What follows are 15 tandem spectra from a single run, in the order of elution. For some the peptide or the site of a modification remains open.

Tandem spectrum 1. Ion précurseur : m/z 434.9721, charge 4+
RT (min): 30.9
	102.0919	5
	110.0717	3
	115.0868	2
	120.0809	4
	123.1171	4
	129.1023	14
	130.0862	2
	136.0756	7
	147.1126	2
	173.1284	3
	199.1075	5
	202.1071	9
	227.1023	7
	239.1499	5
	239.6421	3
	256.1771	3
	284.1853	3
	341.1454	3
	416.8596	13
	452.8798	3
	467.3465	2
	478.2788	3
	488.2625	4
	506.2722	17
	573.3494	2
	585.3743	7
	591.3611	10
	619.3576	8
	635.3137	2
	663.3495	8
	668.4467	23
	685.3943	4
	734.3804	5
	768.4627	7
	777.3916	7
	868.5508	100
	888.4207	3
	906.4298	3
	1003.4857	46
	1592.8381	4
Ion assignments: 147.1126 y1 +K, 663.3495 y6, 777.3916 y7 +N, 906.4298 y8 +E, 1003.4857 y9 +P, 256.1771 b2 +VR, 506.2722 b4 +YS, 619.3576 b5 +L, 734.3804 b6 +D, 129.1023 y1-H2O, 130.0862 y1-NH3, 888.4207 y8-H2O, 239.1499 b2-NH3, 120.0809 b2-NH3²⁺, 488.2625 b4-H2O, 478.2788 a4, 591.3611 a5, 341.1454 int. PEN, 136.0756 immonium Y
ID: VRYSLDPENPTKSCK
Probability correct: 0.99
Mass error: +1.7 ppm

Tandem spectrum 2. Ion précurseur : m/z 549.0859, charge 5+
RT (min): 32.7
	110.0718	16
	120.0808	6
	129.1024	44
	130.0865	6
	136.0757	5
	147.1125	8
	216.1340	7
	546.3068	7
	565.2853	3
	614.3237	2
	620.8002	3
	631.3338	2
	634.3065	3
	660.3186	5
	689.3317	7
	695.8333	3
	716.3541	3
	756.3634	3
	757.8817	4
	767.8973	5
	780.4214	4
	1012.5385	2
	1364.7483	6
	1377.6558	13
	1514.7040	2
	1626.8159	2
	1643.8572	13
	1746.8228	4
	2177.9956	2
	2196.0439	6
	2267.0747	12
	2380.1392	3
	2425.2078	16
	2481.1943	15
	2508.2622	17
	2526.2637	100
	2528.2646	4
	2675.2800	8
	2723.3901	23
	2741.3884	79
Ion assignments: 147.1125 y1 +K, 620.8002 y11²⁺, 1377.6558 y12 +H, 689.3317 y12²⁺, 1514.7040 y13 +H, 2425.2078 y21, 2526.2637 y22 +T, 216.1340 b2 +SK, 1364.7483 b12, 129.1024 y1-H2O, 130.0865 y1-NH3, 2508.2622 y22-H2O, 2741.3884 p, 110.0718 immonium H
ID: SKTSNRPLMVIHHLDECPHSQALK
Probability correct: 0.90
Mass error: +1.1 ppm

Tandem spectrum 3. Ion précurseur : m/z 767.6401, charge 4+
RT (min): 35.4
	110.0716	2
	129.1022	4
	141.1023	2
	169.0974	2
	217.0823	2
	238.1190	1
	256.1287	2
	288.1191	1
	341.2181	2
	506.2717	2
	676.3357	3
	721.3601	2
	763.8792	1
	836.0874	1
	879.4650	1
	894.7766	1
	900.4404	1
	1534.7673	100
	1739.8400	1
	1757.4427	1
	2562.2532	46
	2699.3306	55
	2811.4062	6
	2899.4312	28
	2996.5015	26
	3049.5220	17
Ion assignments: nothing assigned
ID: no confident match

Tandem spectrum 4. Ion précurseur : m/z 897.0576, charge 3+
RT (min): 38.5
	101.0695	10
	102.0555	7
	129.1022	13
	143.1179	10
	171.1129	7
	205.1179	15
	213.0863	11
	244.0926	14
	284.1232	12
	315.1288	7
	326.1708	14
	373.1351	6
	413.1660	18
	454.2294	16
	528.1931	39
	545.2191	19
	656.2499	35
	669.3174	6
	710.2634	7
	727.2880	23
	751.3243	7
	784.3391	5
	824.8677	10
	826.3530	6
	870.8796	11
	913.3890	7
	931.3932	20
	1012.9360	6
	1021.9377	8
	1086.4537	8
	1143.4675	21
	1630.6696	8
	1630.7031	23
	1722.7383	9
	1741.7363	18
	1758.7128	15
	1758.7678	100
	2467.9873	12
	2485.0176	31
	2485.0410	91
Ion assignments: 205.1179 y2 +VS, 931.3932 y9, 213.0863 b2 +DP, 326.1708 b3 +I, 454.2294 b4 +Q, 751.3243 b13²⁺, 1630.7031 b14 +E, 1758.7678 b15 +Q, 1143.4675 b20²⁺, 2485.0410 b22 +QA, 913.3890 y9-H2O, 1741.7363 b15-NH3, 870.8796 b15-H2O²⁺, 1012.9360 b18-NH3²⁺, 2467.9873 b22-NH3, 143.1179 int. AV-CO, 171.1129 int. AV, 244.0926 int. DQ, 284.1232 int. PGE, 315.1288 int. DQA, 373.1351 int. EDQ, 413.1660 int. PGEE, 528.1931 int. PGEED, 656.2499 int. PGEEDQ, 101.0695 immonium Q, 102.0555 immonium E
ID: DPIQKTDEETNTEEQPGEEDQAVS
Probability correct: 0.40
Not ruled out: none of these (confidence 0.60)

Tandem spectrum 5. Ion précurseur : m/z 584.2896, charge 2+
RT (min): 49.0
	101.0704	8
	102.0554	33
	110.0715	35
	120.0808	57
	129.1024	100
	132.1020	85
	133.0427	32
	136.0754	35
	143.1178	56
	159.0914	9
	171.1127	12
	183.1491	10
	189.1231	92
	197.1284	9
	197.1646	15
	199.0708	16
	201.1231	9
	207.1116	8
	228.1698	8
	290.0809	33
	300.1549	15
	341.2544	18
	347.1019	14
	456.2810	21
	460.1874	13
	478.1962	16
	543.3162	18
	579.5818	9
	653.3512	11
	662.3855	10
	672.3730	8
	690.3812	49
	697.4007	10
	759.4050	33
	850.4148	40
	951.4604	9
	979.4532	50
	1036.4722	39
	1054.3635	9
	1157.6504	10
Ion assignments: 132.1020 y1 +L, 189.1231 y2 +G, 478.1962 y4 +C(cam)E, 228.1698 b2 +KV, 341.2544 b3 +L, 456.2810 b4 +D, 543.3162 b5 +S, 690.3812 b6 +F, 850.4148 b7 +C(cam), 979.4532 b8 +E, 1036.4722 b9 +G, 171.1127 y2-H2O, 300.1549 y3-H2O, 460.1874 y4-H2O, 672.3730 b6-H2O, 662.3855 a6, 951.4604 a8, 290.0809 int. C(cam)E, 347.1019 int. C(cam)EG, 102.0554 immonium E, 120.0808 immonium F, 133.0427 immonium C(cam)
ID: KVLDSFC(cam)EGL
Probability correct: 0.99
Mass error: +0.4 ppm | Termini: one end was not made by the enzyme

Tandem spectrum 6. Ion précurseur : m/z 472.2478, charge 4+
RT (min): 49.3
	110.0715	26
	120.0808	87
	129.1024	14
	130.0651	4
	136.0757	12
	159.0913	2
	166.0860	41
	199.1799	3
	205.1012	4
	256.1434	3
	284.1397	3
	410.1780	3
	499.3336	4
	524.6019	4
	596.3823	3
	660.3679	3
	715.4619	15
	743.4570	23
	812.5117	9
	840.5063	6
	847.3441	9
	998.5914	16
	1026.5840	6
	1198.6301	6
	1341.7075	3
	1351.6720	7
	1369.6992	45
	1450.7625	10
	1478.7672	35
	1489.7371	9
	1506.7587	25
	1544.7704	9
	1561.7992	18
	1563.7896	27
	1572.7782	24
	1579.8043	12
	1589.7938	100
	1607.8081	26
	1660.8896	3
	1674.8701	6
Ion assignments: 166.0860 y1 +F, 499.3336 b4, 596.3823 b5 +P, 743.4570 b6 +F, 840.5063 b7 +P, 1026.5840 b8 +W, 1198.6301 b10 +GD, 1369.6992 b12 +GN, 1506.7587 b13 +H, 1607.8081 b14 +T, 1489.7371 b13-NH3, 1589.7938 b14-H2O, 715.4619 a6, 812.5117 a7, 998.5914 a8, 1341.7075 a12, 1478.7672 a13, 1579.8043 a14, 256.1434 int. PW-CO, 284.1397 int. PW, 410.1780 int. GNHT, 110.0715 immonium H, 120.0808 immonium F, 159.0913 immonium W
ID: IRTKPFPWGDGNHTLF
Probability correct: 0.99
Mass error: -0.7 ppm | Termini: one end was not made by the enzyme

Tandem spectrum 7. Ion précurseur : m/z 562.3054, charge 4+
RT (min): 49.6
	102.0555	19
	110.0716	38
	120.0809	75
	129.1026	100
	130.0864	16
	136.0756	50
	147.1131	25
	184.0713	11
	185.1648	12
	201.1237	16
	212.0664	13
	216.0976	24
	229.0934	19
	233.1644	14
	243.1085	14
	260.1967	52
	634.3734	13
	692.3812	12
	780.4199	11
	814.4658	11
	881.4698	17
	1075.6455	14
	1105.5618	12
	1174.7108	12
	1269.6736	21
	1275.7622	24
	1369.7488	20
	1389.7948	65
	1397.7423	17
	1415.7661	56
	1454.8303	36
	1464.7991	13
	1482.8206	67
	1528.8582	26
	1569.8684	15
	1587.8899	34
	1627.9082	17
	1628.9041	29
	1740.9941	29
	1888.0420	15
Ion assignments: 147.1131 y1 +K, 260.1967 y2 +L, 780.4199 y6, 881.4698 y7 +T, 1415.7661 y12, 1528.8582 y13 +I, 1627.9082 y14 +V, 814.4658 y14²⁺, 1740.9941 y15 +I, 1888.0420 y16 +F, 229.0934 b2 +NN, 129.1026 y1-H2O, 130.0864 y1-NH3, 1397.7423 y12-H2O, 212.0664 b2-NH3, 216.0976 int. TN, 102.0555 immonium E, 110.0716 immonium H, 120.0809 immonium F, 136.0756 immonium Y, 1628.9041 y14+i
ID: NNEFIVIHNGIITNYKDLK via the M+1 peak
Probability correct: 0.99

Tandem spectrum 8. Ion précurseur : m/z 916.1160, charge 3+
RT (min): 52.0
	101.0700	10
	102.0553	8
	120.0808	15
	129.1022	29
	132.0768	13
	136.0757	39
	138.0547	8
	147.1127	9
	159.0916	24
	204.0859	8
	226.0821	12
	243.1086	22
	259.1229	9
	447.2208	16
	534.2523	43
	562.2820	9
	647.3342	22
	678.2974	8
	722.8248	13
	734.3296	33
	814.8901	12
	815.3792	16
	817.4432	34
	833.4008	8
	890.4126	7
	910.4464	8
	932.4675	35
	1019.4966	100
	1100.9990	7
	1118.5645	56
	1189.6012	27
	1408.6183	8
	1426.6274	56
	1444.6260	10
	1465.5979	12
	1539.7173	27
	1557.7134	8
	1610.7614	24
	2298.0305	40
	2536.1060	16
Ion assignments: 147.1127 y1 +K, 447.2208 y4 +GNE, 534.2523 y5 +S, 647.3342 y6 +L, 817.4432 y8 +GL, 932.4675 y9 +D, 1019.4966 y10 +S, 1118.5645 y11 +V, 1189.6012 y12 +A, 1444.6260 b16, 722.8248 b16²⁺, 1557.7134 b17 +L, 814.8901 b18²⁺ +A, 129.1022 y1-H2O, 890.4126 b10-H2O, 1426.6274 b16-H2O, 1539.7173 b17-H2O, 1610.7614 b18-H2O, 910.4464 p-NH3³⁺, 102.0553 immonium E, 120.0808 immonium F, 136.0757 immonium Y
ID: SSGSYGGVRGGSFSGTLAVSDGLLSGNEK
Probability correct: 0.90
Mass error: +2.0 ppm | Termini: one end was not made by the enzyme

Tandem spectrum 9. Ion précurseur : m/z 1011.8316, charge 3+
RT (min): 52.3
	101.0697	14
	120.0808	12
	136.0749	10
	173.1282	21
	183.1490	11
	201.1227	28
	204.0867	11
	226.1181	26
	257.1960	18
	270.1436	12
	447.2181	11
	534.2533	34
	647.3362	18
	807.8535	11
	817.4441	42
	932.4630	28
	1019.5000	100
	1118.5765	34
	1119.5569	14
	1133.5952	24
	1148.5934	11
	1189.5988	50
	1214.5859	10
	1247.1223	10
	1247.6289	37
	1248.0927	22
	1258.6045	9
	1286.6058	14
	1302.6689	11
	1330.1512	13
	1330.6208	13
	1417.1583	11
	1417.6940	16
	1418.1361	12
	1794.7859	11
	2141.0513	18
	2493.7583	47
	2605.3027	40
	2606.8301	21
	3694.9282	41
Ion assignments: 447.2181 y4, 534.2533 y5 +S, 647.3362 y6 +L, 817.4441 y8 +GL, 932.4630 y9 +D, 1019.5000 y10 +S, 1118.5765 y11 +V, 1189.5988 y12 +A, 1302.6689 y13 +L, 1214.5859 y25²⁺, 1330.1512 y28²⁺ +SGS, 1417.1583 y30²⁺ +SS, 201.1227 b2 +VT, 270.1436 b3-H2O, 173.1282 a2, 120.0808 immonium F, 136.0749 immonium Y
ID: VTSSSGSYGGVRGGSFSGTLAVSDGLLSGNEK
Probability correct: 0.90
Mass error: +1.4 ppm | Termini: one end was not made by the enzyme

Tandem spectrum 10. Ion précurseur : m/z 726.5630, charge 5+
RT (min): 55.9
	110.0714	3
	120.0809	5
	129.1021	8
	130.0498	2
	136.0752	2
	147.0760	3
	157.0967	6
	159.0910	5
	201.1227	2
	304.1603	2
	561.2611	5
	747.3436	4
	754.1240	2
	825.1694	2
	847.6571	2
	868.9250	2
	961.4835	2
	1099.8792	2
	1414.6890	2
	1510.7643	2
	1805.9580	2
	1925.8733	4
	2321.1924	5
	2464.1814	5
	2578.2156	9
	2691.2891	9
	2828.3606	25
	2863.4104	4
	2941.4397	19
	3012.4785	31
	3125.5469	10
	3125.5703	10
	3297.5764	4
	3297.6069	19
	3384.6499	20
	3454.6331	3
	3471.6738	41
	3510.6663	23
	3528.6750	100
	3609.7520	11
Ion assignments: 304.1603 y2 +ER, 561.2611 y5 +GAE, 747.3436 y6 +W, 1925.8733 y17, 2464.1814 y22, 2578.2156 y23 +N, 2691.2891 y24 +L, 2828.3606 y25 +H, 1414.6890 y25²⁺, 2941.4397 y26 +L, 3012.4785 y27 +A, 3125.5703 y28 +I, 3297.6069 y30 +GD, 1099.8792 y30³⁺, 3384.6499 y31 +S, 3471.6738 y32 +S, 3528.6750 y33 +G, 157.0967 b2 +VG, 3454.6331 y32-NH3, 3510.6663 y33-H2O, 2863.4104 b28-H2O, 129.1021 a2, 110.0714 immonium H, 120.0809 immonium F, 159.0910 immonium W
ID: VGSSGDIALHLNPRIGDSVVRNSFMNGSWGAEER via the M+1 peak
Probability correct: 0.90

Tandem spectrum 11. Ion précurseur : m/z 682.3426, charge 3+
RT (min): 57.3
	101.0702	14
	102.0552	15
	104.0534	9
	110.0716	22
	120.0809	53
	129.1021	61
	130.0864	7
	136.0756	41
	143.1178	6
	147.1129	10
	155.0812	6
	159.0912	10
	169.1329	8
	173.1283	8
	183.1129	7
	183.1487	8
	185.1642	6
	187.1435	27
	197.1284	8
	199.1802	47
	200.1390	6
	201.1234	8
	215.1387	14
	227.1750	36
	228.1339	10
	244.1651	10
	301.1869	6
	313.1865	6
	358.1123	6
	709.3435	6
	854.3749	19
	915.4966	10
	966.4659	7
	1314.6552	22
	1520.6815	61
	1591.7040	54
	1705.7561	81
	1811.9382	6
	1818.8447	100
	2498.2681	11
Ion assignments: 147.1129 y1 +K, 244.1651 y2 +P, 301.1869 y3 +G, 1314.6552 y12, 709.3435 y13²⁺ +C, 1520.6815 y14 +C, 1591.7040 y15 +A, 1705.7561 y16 +N, 1818.8447 y17 +L, 966.4659 y18²⁺ +L, 227.1750 b2 +IL, 129.1021 y1-H2O, 130.0864 y1-NH3, 199.1802 a2, 155.0812 int. PG, 200.1390 int. LN-CO, 228.1339 int. LN, 104.0534 immonium M, 159.0912 immonium W
ID: ILLNACCPGWVRTDMAGPK
Probability correct: 0.99
Mass error: +0.2 ppm

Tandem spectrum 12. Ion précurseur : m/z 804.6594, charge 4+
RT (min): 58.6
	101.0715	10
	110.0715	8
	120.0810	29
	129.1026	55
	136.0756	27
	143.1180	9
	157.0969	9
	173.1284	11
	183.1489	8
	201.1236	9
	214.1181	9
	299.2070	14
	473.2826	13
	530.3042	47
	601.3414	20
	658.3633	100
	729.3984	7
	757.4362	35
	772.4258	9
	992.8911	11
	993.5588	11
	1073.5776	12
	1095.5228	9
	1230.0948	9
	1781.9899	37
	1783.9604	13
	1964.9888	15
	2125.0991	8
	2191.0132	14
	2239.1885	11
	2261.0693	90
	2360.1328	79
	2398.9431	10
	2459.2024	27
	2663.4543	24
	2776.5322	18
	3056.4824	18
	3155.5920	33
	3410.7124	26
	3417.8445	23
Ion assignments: 473.2826 y5, 530.3042 y6 +G, 601.3414 y7 +A, 658.3633 y8 +G, 757.4362 y9 +V, 772.4258 b8, 1095.5228 b20²⁺, 2261.0693 b21 +A, 2360.1328 b22 +V, 2459.2024 b23 +V, 1230.0948 b23²⁺, 129.1026 int. VG-CO, 157.0969 int. VG, 173.1284 int. IS-CO, 201.1236 int. IS, 299.2070 int. AKV, 101.0715 immonium Q, 110.0715 immonium H, 120.0810 immonium F, 136.0756 immonium Y
ID: SAKVSDAISTQYPVVDHEFDAVVVGAGGAGLR
Probability correct: 0.90
Mass error: -5.4 ppm | Termini: one end was not made by the enzyme

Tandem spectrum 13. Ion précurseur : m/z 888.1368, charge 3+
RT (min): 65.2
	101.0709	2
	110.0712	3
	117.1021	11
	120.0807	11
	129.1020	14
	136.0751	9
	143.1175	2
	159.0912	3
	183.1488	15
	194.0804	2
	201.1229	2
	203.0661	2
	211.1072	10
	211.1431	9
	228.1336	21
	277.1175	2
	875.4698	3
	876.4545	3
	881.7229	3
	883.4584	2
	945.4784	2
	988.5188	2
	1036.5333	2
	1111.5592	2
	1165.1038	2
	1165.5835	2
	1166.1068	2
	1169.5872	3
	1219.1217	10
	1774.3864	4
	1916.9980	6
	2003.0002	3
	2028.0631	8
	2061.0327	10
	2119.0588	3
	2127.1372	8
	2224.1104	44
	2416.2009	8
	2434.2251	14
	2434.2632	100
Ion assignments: 875.4698 y8, 2061.0327 y19, 2224.1104 y20 +Y, 2434.2632 y22 +PI, 228.1336 b2 +VQ, 203.0661 y2-H2O, 211.1072 b2-NH3, 183.1488 int. PI-CO, 211.1431 int. PI, 101.0709 immonium Q, 136.0751 immonium Y
ID: VQPIYGGTNEIMKELIARQIVSDS via the M+1 peak
Probability correct: 0.60
Not ruled out: none of these (confidence 0.40)

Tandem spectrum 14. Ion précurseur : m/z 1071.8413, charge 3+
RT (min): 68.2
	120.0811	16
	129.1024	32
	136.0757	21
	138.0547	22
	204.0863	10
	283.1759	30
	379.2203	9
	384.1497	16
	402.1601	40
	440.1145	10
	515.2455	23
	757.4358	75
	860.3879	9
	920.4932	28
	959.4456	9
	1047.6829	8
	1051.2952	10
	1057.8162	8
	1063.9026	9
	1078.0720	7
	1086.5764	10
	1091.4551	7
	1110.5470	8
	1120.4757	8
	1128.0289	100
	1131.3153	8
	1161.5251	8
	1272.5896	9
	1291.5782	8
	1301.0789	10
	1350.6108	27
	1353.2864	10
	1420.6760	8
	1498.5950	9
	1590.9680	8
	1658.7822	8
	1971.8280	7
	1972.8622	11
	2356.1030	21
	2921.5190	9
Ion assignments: 757.4358 y7, 379.2203 y7²⁺, 920.4932 y8 +Y, 1128.0289 y20²⁺, 402.1601 b5, 515.2455 b6 +I, 959.4456 b10, 1291.5782 y23-H2O²⁺, 384.1497 b5-H2O, 283.1759 int. PGK, 120.0811 immonium F, 136.0757 immonium Y
ID: SGDAAIVDMVPGKPMC(cam)VESFSDYPPLGRFA
Probability correct: 0.60
Not ruled out: none of these (confidence 0.40)

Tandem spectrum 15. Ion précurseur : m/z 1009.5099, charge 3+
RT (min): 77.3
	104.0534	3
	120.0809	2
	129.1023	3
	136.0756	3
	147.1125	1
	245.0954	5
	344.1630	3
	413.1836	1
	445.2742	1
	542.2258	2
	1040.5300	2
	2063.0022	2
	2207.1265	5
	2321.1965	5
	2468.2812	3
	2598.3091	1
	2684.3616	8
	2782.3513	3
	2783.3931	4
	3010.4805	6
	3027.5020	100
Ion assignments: nothing assigned
ID: none found

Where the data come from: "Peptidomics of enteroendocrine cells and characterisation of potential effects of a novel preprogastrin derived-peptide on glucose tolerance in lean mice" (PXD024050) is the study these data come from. The sample under study is from Mus musculus. Peptidomics of mouse enteroendocrine cells (FACS-purified NeuroD1/YFP-positive cells), gastrointestinal tissue and primary intestinal culture supernatants to identify novel gut-derived peptides. Designs include regional comparison along the gut, basal versus forskolin/IBMX/glucose-stimulated secretion, and lean versus high fat diet-fed mice. Selected candidate peptides were then tested in vivo for effects on glucose tolerance. Digestion: trypsin. Analysis was carried out on Q Exactive.